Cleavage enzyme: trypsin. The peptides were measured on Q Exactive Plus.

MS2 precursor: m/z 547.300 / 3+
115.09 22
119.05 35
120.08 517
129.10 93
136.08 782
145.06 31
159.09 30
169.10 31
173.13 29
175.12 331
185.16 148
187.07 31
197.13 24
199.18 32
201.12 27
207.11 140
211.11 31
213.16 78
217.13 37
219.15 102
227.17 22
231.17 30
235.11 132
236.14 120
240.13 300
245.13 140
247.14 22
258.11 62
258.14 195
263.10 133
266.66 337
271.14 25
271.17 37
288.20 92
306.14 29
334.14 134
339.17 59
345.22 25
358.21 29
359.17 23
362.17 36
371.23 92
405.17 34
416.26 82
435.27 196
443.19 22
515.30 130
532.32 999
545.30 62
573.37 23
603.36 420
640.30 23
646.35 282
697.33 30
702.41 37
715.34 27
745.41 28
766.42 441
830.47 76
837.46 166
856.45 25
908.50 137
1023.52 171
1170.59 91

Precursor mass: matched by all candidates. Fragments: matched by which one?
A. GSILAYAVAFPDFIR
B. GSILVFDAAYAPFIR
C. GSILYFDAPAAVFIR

Chosen: B (GSILVFDAAYAPFIR). Tally of matched b and y ions: 6 for A, 14 for B and 6 for C.

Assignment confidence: almost certain, 99%
Peak annotations: imm(F) 120.08, imm(Y) 136.08, b2 145.06, internal AP 169.10, internal SI-CO 173.13, y1 175.12, internal LV-CO 185.16, internal DA 187.07, internal IL-CO 199.18, internal SI 201.12, internal AY-CO 207.11, internal LV 213.16, internal PF-CO 217.13, internal VF-CO 219.15, internal IL 227.17, internal AY 235.11, b3-H2O 240.13, internal PF 245.13, internal VF 247.14, internal DAA 258.11, b3 258.14, internal FD 263.10, y4^2 266.66, y2-NH3 271.17, y2 288.20, internal AAY 306.14, internal FDA 334.14, internal PFI 358.21, internal VFD 362.17, b4 371.23, internal FDAA 405.17, y3 435.27, y4-NH3 515.30, y4 532.32, y5 603.36, y6 766.42, y7 837.46, b9-H2O 856.45, y8 908.50, y9 1023.52, y10 1170.59